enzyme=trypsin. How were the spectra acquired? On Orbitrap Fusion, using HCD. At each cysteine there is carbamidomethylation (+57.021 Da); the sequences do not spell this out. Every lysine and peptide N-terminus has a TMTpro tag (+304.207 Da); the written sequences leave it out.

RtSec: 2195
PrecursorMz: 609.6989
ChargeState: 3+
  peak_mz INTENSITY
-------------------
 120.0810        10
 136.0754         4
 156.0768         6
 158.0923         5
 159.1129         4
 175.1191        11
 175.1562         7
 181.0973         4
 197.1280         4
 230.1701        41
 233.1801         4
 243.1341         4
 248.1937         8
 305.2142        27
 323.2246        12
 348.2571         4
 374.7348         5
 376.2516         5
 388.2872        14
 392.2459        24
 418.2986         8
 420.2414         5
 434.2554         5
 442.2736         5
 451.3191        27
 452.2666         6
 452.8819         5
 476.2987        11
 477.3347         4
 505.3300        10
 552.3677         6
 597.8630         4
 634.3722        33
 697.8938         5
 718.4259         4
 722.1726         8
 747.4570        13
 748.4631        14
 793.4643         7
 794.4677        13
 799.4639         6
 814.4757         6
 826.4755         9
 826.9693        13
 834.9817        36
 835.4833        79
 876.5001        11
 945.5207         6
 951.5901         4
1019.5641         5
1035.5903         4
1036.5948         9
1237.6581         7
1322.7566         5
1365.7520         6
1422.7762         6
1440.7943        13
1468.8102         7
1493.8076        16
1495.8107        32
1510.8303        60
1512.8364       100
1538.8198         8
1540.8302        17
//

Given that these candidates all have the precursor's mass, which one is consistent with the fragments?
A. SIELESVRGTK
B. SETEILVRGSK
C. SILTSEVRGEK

Best fit: A
Matched b and y fragment ions: 11 for A, 3 for B and 5 for C.

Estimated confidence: 99%
What each peak is: {"634.3722": "b3", "451.3191": "y1", "305.2142": "whole tag", "392.2459": "b1", "748.4631": "y4-NH3", "747.4570": "b4", "476.2987": "y6^2", "876.5001": "b5", "505.3300": "b2", "552.3677": "y2", "945.5207": "b6-H2O", "1322.7566": "y9", "374.7348": "y4-NH3^2", "951.5901": "y6", "477.3347": "a2", "718.4259": "y10^2"}